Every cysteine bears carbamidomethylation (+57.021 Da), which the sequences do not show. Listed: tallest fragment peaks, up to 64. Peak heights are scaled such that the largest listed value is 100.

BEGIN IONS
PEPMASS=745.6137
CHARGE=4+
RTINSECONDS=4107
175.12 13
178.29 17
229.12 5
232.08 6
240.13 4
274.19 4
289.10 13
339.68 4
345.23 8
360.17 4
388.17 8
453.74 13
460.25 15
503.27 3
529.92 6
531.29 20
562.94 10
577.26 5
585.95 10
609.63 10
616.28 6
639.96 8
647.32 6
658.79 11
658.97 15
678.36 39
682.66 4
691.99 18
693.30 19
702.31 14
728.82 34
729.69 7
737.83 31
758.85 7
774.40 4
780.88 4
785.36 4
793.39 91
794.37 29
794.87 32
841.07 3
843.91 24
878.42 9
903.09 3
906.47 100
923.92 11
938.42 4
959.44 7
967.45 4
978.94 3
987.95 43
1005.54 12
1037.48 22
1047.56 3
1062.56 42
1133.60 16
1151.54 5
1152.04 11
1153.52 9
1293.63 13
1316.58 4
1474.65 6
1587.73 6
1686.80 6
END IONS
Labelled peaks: 175.12 [y1], 229.12 [internal ID], 232.08 [internal CA], 240.13 [b3], 274.19 [y2], 289.10 [internal CAG], 339.68 [y6++], 345.23 [y3], 388.17 [internal VCAG], 453.74 [y8++], 460.25 [y4], 503.27 [y9++], 531.29 [y5], 577.26 [b12++], 647.32 [y12++], 658.79 [b13++], 678.36 [y6], 693.30 [b14-H2O++], 702.31 [b14++], 728.82 [b15-H2O++], 737.83 [b15++], 785.36 [b16-H2O++], 793.39 [y7], 794.37 [b16++], 794.87 [b16++ 13C], 843.91 [b17++], 906.47 [y8], 923.92 [b18++], 959.44 [b19++], 967.45 [b10], 978.94 [b20-H2O++], 987.95 [b20++], 1005.54 [y9], 1037.48 [b21++], 1062.56 [y10], 1133.60 [y11], 1151.54 [b23++], 1152.04 [b23++ 13C], 1153.52 [b12], 1293.63 [y12], 1316.58 [b13], 1474.65 [b15], 1587.73 [b16], 1686.80 [b17]
Putative peptide: APAMMAGHSLGEYSALVCAGVIDFADAVR (confidence 99%)
Mods: only the fixed ones
Molecular formula: C129H203N35O40S3
Calculated mass: 2978.4089 Da
Mass error: +5.6 ppm
Matched intensity: 84%
Bonds covered: 19 of 28
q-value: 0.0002
From protein: Malonyl CoA-acyl carrier protein transacylase (fabD, Q8X8I7)
Protein positions: 84-112

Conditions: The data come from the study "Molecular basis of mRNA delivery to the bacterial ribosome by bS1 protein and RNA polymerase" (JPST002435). The sample originates from Escherichia coli. Conditions of this sample: fraction: peptide SEC fraction 6. The digest was prepared with trypsin. Measured on Orbitrap Fusion Lumos (HCD).